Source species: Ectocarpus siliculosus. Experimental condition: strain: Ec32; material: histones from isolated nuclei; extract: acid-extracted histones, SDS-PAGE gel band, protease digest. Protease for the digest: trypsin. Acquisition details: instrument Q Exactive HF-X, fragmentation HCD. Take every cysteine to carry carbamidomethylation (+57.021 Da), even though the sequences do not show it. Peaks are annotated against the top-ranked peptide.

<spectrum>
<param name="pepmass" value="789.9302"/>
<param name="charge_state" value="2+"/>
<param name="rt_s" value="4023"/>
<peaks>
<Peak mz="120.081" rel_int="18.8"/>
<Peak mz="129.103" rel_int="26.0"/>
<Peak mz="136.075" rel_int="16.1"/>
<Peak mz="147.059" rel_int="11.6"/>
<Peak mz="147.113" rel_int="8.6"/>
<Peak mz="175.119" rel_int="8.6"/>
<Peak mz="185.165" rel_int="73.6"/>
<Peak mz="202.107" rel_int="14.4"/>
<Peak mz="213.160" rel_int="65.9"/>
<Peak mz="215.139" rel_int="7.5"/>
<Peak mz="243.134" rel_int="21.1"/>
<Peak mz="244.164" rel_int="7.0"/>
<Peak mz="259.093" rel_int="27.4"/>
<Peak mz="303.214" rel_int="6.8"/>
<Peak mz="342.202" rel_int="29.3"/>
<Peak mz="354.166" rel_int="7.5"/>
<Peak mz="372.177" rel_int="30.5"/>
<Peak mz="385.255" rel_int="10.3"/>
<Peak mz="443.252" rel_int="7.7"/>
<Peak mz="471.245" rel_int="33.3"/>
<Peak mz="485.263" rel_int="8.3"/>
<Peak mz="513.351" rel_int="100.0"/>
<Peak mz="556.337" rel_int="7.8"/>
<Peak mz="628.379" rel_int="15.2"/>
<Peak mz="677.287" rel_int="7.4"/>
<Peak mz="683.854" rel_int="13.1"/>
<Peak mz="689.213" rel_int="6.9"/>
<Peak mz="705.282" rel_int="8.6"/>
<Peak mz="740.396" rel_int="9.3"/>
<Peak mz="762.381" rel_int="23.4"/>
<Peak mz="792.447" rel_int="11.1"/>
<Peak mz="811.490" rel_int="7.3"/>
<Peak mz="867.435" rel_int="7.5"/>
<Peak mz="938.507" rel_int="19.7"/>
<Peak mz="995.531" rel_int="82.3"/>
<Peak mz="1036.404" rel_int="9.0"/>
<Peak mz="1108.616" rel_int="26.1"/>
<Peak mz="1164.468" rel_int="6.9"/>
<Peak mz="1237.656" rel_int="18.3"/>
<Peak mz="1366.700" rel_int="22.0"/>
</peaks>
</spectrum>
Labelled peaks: 147.113 [y1], 303.214 [y2], 513.351 [y4], 628.379 [y5], 938.507 [y7], 995.531 [y8], 1108.616 [y9], 1237.656 [y10], 1366.700 [y11], 683.854 [y11++], 740.396 [y12++], 213.160 [b2], 342.202 [b3], 471.245 [b4], 129.103 [y1-H2O], 185.165 [a2], 443.252 [a4], 215.139 [LE-CO internal], 243.134 [LE internal], 259.093 [EE internal], 354.166 [LEE-H2O internal], 372.177 [LEE internal], 485.263 [LEEL internal], 120.081 [imm(F)], 136.075 [imm(Y)]
Call: VLEELGFYDPIRK (confident, 99%)
Mods: none; Calculated monoisotopic mass: 1577.8453 Da; Mass error: +0.3 ppm; Matched intensity: 82%; Bond coverage: 10 of 12; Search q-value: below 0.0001; Observed mass: 1577.846 Da; Order taken from the database: F7-Y8, P10-I11